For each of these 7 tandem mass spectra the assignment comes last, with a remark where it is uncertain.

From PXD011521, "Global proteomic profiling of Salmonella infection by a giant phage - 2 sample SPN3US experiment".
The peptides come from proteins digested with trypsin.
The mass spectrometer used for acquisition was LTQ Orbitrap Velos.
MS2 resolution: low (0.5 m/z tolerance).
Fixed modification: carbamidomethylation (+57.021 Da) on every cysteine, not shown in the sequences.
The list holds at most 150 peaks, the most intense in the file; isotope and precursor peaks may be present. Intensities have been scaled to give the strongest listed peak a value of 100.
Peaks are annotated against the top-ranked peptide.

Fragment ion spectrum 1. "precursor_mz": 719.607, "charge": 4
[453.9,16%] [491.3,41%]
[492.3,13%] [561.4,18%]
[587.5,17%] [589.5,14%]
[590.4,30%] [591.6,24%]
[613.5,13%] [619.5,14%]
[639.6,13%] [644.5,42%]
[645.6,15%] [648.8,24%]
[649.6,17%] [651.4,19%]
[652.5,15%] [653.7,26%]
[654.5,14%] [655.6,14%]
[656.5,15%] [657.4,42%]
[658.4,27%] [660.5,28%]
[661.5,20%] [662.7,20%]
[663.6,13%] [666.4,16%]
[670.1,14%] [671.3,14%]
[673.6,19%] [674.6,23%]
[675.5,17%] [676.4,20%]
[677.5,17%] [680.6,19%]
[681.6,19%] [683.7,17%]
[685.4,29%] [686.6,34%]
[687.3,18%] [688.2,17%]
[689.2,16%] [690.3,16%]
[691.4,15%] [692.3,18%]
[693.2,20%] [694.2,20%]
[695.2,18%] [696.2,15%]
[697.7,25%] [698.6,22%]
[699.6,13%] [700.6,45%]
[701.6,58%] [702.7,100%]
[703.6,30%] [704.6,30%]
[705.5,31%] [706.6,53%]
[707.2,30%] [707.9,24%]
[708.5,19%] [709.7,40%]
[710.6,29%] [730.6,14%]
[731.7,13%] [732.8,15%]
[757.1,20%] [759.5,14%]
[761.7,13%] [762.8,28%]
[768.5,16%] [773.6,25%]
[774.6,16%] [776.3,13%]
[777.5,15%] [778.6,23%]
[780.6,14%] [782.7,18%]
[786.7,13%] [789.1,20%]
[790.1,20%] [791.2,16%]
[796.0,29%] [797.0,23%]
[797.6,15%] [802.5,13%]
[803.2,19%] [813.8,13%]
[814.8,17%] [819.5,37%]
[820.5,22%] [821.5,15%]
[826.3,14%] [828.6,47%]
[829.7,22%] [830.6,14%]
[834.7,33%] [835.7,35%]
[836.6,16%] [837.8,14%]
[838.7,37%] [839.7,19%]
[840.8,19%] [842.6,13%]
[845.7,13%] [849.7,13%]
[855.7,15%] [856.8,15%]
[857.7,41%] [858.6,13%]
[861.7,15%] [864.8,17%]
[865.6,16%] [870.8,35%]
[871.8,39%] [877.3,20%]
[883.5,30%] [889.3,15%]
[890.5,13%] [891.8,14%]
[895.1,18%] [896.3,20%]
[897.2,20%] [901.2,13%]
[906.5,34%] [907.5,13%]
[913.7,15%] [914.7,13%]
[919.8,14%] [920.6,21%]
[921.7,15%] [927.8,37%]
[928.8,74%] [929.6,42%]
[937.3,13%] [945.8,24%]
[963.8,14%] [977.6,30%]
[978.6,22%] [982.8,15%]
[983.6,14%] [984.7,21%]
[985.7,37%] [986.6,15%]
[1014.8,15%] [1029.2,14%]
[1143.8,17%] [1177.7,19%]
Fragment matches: 491.3 = y4; 590.4 = y5; 705.5 = y6; 819.5 = y7; 906.5 = y8; 838.7 = y15(2+); 895.1 = y16(2+); 945.8 = y17(2+); 706.6 = y19(3+); 883.5 = y24(3+); 644.5 = b6; 759.5 = b7; 985.7 = b18(2+); 1029.2 = b19(2+); 1143.8 = b21(2+); 492.3 = y4 13C; 645.6 = b6 13C; 820.5 = y7 13C; 907.5 = y8 13C
Rank 1: IDQLSSDVQTLN[Deamidated]AKVDQLSNDVNAMR (possible); or IDQLSSDVQTLNAKVDQ[Deamidated]LSNDVNAMR (unlikely)
The peaks do not settle the modification site.
Measured neutral mass: 2874.399 Da

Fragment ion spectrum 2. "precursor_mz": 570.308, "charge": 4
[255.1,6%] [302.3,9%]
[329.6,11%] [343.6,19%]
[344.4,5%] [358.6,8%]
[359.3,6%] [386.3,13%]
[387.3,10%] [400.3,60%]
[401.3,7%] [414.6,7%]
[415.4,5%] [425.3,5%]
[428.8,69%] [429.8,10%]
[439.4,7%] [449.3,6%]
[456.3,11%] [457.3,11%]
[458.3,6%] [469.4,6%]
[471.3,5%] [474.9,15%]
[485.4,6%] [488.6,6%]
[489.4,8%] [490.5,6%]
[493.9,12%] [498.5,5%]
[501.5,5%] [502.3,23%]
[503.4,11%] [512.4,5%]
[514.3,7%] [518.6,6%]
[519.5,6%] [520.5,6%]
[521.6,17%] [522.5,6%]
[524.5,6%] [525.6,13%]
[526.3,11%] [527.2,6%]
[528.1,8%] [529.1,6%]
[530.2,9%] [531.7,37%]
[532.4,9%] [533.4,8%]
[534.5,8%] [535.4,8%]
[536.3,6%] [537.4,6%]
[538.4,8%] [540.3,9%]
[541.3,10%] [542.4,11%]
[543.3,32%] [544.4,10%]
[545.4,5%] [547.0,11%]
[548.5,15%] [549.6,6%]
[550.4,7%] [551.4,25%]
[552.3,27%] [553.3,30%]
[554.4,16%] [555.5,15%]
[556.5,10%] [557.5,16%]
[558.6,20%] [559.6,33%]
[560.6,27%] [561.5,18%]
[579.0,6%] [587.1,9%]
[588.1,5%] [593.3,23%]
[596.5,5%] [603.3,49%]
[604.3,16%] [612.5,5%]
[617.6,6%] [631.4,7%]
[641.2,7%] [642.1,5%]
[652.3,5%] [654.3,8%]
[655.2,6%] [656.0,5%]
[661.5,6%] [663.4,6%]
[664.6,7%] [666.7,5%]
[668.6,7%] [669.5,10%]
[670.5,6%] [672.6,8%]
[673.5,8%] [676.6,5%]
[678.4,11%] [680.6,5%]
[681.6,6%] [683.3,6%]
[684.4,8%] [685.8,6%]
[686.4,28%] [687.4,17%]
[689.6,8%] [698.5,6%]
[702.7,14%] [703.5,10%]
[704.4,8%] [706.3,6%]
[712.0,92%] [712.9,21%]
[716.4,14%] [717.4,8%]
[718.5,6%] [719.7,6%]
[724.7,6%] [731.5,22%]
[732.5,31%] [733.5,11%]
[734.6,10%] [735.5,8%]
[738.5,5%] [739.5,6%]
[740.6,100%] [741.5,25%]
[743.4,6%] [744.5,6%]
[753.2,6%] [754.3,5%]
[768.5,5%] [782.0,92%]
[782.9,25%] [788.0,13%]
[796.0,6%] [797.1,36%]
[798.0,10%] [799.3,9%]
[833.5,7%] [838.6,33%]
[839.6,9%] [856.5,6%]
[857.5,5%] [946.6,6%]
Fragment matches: 502.3 = y4; 603.3 = y5; 716.4 = y6; 712.0 = y12(2+); 740.6 = y13(2+); 797.1 = y14(2+); 531.7 = y14(3+); 686.4 = b6; 400.3 = b7(2+); 856.5 = b8; 428.8 = b8(2+); 732.5 = b13(2+); 782.0 = b14(2+); 838.6 = b15(2+); 559.6 = b15(3+); 604.3 = y5 13C; 717.4 = y6 13C
Rank 1: GERPFVLGPTHE[Methyl]EVITDLVR (possible); or GERPFVLGPTHEE[Methyl]VITDLVR (possible)
The peaks do not settle the modification site.
Measured neutral mass: 2277.203 Da

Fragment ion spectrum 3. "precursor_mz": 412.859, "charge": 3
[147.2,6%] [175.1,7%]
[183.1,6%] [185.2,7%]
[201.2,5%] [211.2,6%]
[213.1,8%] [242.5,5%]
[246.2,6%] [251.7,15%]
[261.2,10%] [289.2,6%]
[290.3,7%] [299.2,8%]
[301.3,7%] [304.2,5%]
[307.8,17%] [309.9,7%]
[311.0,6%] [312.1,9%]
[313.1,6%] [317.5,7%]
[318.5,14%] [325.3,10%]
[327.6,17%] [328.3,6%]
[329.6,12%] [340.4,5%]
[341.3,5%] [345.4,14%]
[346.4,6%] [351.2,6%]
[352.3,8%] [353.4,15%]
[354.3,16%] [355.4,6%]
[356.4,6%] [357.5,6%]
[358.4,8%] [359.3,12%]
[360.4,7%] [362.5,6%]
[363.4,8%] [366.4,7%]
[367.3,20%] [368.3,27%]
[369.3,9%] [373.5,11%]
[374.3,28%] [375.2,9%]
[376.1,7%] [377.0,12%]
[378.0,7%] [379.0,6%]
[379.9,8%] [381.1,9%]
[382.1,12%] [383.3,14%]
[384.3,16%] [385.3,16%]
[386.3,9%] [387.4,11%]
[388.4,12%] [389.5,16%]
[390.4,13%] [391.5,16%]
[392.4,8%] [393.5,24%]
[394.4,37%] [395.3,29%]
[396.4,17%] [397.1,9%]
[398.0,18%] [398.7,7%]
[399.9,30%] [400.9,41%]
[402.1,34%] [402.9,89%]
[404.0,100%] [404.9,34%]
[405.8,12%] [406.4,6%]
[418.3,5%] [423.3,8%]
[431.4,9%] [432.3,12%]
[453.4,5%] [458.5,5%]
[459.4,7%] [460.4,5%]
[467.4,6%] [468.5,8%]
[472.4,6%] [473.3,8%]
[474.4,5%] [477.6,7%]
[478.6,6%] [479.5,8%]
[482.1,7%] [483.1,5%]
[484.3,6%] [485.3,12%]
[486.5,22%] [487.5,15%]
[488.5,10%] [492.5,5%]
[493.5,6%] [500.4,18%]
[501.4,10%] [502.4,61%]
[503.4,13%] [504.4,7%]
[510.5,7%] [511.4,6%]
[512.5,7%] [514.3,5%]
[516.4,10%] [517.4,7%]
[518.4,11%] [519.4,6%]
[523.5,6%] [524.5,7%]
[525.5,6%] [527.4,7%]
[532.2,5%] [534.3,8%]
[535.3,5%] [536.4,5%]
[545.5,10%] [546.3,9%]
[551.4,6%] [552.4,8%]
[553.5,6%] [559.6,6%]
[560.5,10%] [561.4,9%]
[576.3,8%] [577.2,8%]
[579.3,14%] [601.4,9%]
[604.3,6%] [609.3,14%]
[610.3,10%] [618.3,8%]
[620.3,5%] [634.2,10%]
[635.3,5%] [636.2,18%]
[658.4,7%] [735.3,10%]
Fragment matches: 147.2 = y1; 261.2 = y2; 374.3 = y3; 502.4 = y4; 601.4 = y5; 658.4 = y6; 579.3 = b4; 636.2 = b5; 735.3 = b6; 368.3 = b6(2+); 432.3 = b7(2+); 375.2 = y3 13C; 503.4 = y4 13C
Rank 1: HM[Dioxidation]DYGVQINK (likely)
Measured neutral mass: 1235.555 Da

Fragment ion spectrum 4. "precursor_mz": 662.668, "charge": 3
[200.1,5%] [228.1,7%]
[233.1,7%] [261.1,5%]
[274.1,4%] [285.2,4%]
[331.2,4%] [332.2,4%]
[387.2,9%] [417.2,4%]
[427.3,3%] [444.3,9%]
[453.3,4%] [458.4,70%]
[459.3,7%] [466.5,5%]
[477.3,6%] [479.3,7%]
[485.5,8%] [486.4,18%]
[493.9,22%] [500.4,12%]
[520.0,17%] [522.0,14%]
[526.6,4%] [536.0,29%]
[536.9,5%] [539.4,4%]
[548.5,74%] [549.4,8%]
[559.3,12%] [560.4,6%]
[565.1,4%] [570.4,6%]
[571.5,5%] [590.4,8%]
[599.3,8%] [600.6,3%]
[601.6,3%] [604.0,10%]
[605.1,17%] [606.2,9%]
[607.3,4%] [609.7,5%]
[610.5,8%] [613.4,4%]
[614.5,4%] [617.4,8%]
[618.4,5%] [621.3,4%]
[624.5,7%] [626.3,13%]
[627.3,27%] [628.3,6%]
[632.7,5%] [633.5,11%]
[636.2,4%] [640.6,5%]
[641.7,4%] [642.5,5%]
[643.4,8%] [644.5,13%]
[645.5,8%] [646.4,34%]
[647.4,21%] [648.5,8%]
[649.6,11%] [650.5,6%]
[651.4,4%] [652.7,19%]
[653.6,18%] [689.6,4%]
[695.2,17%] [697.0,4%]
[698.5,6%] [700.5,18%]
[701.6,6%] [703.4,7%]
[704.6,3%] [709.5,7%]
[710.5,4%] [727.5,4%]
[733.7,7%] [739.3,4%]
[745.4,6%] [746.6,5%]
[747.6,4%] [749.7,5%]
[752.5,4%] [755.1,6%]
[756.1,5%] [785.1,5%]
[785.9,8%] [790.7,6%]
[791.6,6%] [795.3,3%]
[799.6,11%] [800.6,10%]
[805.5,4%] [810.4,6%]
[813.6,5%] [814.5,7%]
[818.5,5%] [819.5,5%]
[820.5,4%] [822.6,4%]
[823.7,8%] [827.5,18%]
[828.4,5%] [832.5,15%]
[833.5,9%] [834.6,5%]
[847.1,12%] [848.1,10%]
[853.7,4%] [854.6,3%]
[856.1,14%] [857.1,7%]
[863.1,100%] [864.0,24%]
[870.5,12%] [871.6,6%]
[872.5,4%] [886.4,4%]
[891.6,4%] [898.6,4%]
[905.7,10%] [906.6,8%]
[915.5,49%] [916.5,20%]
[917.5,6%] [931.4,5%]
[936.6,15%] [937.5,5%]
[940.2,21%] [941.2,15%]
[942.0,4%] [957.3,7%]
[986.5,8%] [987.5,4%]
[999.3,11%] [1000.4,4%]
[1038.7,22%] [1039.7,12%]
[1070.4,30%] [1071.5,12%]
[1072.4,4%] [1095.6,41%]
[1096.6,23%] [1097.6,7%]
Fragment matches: 477.3 = y4; 590.4 = y5; 703.4 = y6; 915.5 = y8; 458.4 = y8(2+); 986.5 = y9; 493.9 = y9(2+); 827.5 = y15(2+); 863.1 = y16(2+); 936.6 = y17(2+); 261.1 = b2; 621.3 = b5; 886.4 = b8; 999.3 = b9; 500.4 = b9(2+); 1070.4 = b10; 536.0 = b10(2+); 704.6 = y6 13C; 916.5 = y8 13C; 987.5 = y9 13C; 1000.4 = b9 13C; 1071.5 = b10 13C
Rank 1: LFACEHAGIAPDILCLGK selected as M+1 (confident)
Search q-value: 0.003; Measured neutral mass: 1984.982 Da (M+1 peak); Order not shown by the fragments: C4-E5, H6-G8, P11-D12, C15-K18

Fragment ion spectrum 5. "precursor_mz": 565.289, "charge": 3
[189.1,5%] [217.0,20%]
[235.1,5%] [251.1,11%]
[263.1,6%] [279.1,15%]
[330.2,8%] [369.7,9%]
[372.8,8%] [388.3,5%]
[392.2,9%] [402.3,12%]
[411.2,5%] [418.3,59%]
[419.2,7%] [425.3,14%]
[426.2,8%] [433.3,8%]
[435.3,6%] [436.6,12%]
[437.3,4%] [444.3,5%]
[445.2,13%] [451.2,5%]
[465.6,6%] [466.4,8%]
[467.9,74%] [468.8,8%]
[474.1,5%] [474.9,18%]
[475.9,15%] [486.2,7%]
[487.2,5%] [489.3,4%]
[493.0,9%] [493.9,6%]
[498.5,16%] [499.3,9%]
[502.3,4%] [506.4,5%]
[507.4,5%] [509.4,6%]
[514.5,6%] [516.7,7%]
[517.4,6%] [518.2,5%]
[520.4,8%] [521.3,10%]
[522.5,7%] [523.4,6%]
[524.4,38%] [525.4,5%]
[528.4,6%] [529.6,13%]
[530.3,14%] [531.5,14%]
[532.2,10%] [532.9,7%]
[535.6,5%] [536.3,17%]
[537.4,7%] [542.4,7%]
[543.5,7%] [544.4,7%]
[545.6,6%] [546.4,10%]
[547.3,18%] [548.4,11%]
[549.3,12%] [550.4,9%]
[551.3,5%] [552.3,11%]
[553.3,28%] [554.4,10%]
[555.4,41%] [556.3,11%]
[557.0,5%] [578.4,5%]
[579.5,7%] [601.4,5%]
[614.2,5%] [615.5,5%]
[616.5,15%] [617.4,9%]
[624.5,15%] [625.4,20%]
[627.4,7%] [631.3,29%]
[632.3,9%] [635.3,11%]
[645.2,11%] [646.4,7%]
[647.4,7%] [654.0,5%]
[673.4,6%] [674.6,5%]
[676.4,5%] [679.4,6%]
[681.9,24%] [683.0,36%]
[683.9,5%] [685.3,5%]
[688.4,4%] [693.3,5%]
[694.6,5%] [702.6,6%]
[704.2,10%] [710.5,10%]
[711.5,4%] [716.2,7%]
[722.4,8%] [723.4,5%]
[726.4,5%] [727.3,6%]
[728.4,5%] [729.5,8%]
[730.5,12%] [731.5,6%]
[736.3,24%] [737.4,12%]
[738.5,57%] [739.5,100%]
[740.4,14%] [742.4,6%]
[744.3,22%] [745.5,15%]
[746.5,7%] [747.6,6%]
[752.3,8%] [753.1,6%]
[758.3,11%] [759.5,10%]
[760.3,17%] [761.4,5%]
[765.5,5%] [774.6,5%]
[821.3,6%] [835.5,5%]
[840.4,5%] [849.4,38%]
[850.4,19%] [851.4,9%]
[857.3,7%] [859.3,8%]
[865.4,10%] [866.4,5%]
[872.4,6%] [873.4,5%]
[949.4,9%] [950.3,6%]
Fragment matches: 402.3 = y3; 601.4 = y5; 738.5 = y6; 835.5 = y7; 418.3 = y7(2+); 467.9 = y8(2+); 524.4 = y9(2+); 625.4 = y10(2+); 683.0 = y11(2+); 739.5 = y12(2+); 217.0 = b2; 330.2 = b3; 445.2 = b4; 859.3 = b7; 547.3 = b9(2+); 760.3 = b6 or b13(2+)
Rank 1: SELDW[Oxidation]LVPHQANLR (unlikely); or SELDWLVP[Oxidation]HQANLR (unlikely)
The peaks do not settle the modification site.
Measured neutral mass: 1692.845 Da

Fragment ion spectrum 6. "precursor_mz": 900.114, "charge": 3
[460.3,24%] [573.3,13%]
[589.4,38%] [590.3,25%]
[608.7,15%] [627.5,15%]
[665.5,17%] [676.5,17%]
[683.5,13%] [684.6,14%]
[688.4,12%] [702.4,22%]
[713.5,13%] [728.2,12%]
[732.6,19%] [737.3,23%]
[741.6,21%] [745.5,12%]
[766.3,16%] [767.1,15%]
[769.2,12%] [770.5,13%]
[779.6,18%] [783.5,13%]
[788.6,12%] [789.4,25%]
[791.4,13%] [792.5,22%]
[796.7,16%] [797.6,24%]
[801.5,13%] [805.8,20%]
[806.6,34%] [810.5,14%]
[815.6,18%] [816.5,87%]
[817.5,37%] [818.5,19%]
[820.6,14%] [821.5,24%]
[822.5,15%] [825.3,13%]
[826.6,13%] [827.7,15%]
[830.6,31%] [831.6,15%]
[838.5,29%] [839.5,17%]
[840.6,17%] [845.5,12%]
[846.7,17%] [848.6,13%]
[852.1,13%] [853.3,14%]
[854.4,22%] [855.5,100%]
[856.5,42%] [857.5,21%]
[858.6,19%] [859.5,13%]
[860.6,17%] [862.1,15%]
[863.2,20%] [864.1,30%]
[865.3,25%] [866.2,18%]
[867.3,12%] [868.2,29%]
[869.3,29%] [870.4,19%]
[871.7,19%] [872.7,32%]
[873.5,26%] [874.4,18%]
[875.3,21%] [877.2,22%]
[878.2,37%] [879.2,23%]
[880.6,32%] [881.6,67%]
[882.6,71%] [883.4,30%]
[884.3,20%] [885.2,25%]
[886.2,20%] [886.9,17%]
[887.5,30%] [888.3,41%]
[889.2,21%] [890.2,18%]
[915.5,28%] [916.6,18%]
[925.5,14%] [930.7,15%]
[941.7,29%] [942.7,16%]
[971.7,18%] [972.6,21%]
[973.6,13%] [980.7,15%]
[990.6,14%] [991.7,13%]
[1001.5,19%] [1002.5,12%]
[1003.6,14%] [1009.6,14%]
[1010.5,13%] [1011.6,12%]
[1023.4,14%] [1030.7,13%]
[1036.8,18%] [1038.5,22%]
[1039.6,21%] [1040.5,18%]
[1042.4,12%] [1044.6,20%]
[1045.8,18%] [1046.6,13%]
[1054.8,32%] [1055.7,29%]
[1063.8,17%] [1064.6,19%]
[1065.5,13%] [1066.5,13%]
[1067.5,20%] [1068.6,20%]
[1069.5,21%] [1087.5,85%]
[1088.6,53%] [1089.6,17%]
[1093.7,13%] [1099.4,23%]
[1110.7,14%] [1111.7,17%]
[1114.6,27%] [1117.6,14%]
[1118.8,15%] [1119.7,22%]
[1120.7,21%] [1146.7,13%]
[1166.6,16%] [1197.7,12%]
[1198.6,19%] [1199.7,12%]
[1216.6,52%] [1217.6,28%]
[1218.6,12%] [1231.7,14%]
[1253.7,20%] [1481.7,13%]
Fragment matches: 460.3 = y4; 589.4 = y5; 702.4 = y6; 816.5 = y7; 915.5 = y8; 972.6 = y9; 1087.5 = y10; 1216.6 = y11; 665.5 = y12(2+); 830.6 = y15(2+); 930.7 = y17(2+); 1054.8 = y19(2+); 1118.8 = y20(2+); 737.3 = b6; 838.5 = b7; 925.5 = b8; 1038.5 = b9; 1166.6 = b10; 1253.7 = b11; 1481.7 = b13; 741.6 = b13(2+); 941.7 = b17(2+); 1119.7 = b20(2+); 1198.6 = y11-H2O; 817.5 = y7 13C; 839.5 = b7 13C; 916.6 = y8 13C; 973.6 = y9 13C; 1088.6 = y10 13C; 1199.7 = y11-H2O 13C; 1217.6 = y11 13C
Rank 1: DKFAQFTSLQSDLEN[Deamidated]GVNLEATIR selected as M+1 (probable)
Measured neutral mass: 2697.320 Da (M+1 peak); Order not shown by the fragments: D1-A4, A21-R24

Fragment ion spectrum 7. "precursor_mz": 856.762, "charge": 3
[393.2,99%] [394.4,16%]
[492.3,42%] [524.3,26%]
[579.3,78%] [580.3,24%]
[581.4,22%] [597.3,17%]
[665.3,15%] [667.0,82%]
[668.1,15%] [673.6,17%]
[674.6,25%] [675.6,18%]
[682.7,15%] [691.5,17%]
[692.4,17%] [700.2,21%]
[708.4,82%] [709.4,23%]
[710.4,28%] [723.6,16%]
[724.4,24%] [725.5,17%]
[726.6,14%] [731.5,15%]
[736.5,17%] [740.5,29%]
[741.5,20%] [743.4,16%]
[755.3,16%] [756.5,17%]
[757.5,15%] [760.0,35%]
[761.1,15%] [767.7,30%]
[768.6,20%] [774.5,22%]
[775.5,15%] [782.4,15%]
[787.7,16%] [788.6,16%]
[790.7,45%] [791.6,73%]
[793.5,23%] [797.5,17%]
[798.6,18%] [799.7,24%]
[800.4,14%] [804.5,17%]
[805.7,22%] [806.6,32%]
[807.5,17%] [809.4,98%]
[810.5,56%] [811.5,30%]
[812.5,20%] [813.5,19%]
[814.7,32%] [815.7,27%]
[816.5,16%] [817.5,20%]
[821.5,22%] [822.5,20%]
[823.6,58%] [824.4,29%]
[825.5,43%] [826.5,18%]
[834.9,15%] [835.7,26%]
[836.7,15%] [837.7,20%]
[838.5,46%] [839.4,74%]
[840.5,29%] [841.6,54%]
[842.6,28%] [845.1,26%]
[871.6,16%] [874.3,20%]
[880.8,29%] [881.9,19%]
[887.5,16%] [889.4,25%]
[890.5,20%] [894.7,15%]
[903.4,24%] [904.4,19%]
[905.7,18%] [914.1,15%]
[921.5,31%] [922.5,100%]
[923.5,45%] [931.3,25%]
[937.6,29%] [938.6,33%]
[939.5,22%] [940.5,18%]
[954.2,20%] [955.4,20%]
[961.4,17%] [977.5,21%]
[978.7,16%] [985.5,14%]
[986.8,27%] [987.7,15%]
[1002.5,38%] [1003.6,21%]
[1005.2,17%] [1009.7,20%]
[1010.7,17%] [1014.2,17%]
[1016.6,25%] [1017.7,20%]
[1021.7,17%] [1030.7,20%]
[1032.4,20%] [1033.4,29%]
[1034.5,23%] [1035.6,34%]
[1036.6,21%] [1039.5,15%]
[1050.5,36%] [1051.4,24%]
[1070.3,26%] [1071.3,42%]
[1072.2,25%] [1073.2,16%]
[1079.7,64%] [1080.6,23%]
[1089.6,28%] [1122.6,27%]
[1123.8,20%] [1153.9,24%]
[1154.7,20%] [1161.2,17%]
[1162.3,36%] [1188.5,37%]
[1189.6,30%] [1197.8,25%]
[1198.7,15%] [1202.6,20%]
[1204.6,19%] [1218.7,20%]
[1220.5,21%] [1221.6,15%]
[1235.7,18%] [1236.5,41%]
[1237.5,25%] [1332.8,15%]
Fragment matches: 393.2 = y3; 492.3 = y4; 579.3 = y5; 708.4 = y6; 809.4 = y7; 922.5 = y8; 1035.6 = y9; 1122.6 = y10; 1235.7 = y11; 1332.8 = y12; 667.0 = y12(2+); 731.5 = y13(2+); 760.0 = y14(2+); 1050.5 = b9; 1236.5 = b11; 1162.3 = b21(2+); 1197.8 = b22(2+); 1079.7 = b20-H2O(2+); 1188.5 = b22-H2O(2+); 394.4 = y3 13C; 580.3 = y5 13C; 709.4 = y6 13C; 810.5 = y7 13C; 923.5 = y8 13C; 1036.6 = y9 13C; 1051.4 = b9 13C; 1123.8 = y10 13C; 1237.5 = b11 13C
Rank 1: W[Dioxidation]TSQSSLDLGEPLSLITESVFAR (likely)
Measured neutral mass: 2567.264 Da